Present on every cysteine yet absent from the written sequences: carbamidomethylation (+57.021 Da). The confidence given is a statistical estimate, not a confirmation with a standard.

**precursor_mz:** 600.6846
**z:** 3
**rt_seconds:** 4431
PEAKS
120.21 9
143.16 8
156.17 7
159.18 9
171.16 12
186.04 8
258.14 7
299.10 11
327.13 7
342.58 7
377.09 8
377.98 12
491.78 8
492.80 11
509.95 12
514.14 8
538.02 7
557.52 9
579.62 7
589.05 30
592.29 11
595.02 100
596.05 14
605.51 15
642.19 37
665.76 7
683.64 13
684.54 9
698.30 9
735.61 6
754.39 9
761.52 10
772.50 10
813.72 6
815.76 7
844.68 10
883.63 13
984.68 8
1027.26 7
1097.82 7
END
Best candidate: LGSFLGQLTEAPIKGIR
Match probability: 99%
Modified residues: none | Elemental formula: C82H138N22O23 | Monoisotopic mass: 1799.0305 Da | Share of listed intensity explained: 56% | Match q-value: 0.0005
Fragment assignments:
120.21	Imm-F
143.16	a2
171.16	b2
258.14	b3
327.13	y3-H2O
342.58	y6^2
377.98	y7^2
492.80	y9^2
595.02	p-H2O^3
642.19	y12^2
683.64	y6
698.30	y13^2
754.39	y7
813.72	b16^2
815.76	y15^2
883.63	y8
984.68	y9
1097.82	y10

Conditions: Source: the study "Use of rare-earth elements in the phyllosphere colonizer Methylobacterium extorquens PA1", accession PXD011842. The sample was sourced from Methylorubrum extorquens PA1. The sample: strain: PA1; material: bacterial cells; setting: in planta (Arabidopsis thaliana phyllosphere). Enzyme: trypsin. Recorded with HCD fragmentation (instrument: Orbitrap Fusion). Fragment masses are of low resolution, good to about 0.5 m/z.